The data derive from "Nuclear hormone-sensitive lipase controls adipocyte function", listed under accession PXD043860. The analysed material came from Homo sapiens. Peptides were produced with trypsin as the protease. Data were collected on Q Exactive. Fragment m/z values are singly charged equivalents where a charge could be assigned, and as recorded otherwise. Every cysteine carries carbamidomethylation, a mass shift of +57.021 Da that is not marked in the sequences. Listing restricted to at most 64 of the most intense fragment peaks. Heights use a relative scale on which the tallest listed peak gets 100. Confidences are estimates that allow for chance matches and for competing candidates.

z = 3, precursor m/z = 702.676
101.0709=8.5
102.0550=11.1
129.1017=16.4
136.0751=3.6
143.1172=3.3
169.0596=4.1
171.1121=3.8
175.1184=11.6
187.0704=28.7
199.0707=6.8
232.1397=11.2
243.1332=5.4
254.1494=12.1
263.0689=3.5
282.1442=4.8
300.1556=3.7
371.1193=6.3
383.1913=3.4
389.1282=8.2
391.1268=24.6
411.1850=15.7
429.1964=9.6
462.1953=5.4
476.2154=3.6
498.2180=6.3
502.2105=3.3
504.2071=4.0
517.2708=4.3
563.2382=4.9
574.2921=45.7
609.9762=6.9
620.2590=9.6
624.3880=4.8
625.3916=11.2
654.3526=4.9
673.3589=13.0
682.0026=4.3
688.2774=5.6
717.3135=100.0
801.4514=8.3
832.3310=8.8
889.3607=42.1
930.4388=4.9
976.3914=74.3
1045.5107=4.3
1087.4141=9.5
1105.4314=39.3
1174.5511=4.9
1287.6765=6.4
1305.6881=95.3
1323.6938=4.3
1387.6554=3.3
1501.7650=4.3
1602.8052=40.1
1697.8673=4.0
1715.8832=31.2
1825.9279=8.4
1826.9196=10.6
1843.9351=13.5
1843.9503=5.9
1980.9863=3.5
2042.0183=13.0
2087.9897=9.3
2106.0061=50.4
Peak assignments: 175.1184 = y1; 517.2708 = y5; 574.2921 = y6; 673.3589 = y7; 801.4514 = y8; 1045.5107 = y10; 1174.5511 = y11; 1501.7650 = y14; 1602.8052 = y15; 1715.8832 = y16; 1843.9503 = y17; 263.0689 = b2; 391.1268 = b3; 504.2071 = b4; 1697.8673 = y16-H2O; 1825.9279 = y17-H2O; 1826.9196 = y17-NH3; 199.0707 = b2-CH4SO; 476.2154 = a4; 2106.0061 = prec; 502.2105 = internal KEED; 101.0709 = imm(Q); 102.0550 = imm(E)
Interpretation: M[Oxidation]DQITAQKEEDKVGGTPSR
Chance of being right: 99%
Alternative assignments: none close
Molecular formula: C85H144N26O34S | Cleavages seen: 11 of 18 | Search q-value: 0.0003